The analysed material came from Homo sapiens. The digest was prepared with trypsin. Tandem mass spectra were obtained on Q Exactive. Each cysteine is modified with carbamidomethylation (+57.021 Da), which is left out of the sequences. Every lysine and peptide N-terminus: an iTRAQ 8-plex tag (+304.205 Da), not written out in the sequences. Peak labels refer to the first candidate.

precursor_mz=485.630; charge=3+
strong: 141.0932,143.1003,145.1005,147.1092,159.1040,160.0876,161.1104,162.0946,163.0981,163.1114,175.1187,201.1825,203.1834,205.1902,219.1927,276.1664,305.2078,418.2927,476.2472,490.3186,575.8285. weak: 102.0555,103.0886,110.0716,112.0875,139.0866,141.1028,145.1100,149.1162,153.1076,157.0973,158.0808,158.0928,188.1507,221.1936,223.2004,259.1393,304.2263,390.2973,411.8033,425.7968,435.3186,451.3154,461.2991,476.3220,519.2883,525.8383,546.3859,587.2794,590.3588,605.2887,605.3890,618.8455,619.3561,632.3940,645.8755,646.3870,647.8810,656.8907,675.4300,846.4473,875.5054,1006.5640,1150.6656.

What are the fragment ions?
175.1187 [y1], 276.1664 [y2], 476.2472 [y4], 605.2887 [y5], 519.2883 [y6^2], 418.2927 [b1], 425.7968 [b2^2], 490.3186 [b3^2], 525.8383 [b4^2], 590.3588 [b5^2], 158.0928 [y1-NH3], 259.1393 [y2-NH3], 587.2794 [y5-H2O], 390.2973 [a1], 102.0555 [imm. E], 112.0875 [imm. R-NH3], 305.2078 [cleaved tag]

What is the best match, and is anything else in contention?
LKEAETR
Chance of being right: 99%
Alternatives: none in contention

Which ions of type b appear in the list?
b1, b2, b3, b4 and b5.

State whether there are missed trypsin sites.
Yes: after K2 (1 in all).

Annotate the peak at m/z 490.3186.
The identity of the m/z 490.3186 peak is b3^2: the first 3 residues (LKE), charge 2+.